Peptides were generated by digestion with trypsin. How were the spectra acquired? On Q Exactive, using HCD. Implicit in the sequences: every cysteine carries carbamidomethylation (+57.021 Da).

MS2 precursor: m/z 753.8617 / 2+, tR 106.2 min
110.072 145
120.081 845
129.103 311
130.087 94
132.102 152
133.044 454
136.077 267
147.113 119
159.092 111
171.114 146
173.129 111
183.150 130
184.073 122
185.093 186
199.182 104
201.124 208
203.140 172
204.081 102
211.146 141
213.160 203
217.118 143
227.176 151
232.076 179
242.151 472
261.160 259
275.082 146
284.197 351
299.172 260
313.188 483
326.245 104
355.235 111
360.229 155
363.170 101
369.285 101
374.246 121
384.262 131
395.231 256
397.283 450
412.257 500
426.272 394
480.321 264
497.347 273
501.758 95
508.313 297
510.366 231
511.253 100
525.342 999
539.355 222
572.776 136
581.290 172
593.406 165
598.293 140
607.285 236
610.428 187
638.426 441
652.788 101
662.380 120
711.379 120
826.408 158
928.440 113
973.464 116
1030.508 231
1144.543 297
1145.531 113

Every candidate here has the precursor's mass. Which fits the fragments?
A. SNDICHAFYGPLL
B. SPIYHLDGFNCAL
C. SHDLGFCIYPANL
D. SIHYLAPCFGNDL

Answer: B
Tally of matched b and y ions: 1 for A, 11 for B, 1 for C and 2 for D.

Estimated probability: 99%
Annotation: 110.07: H immonium | 120.08: F immonium | 132.10: y1 | 133.04: C(cam) immonium | 136.08: Y immonium | 185.09: b2 | 203.14: y2 | 363.17: y3 | 572.78: b10(2+) | 598.29: b5 | 652.79: b11(2+) | 711.38: b6 | 826.41: b7 | 1030.51: b9 | 1144.54: b10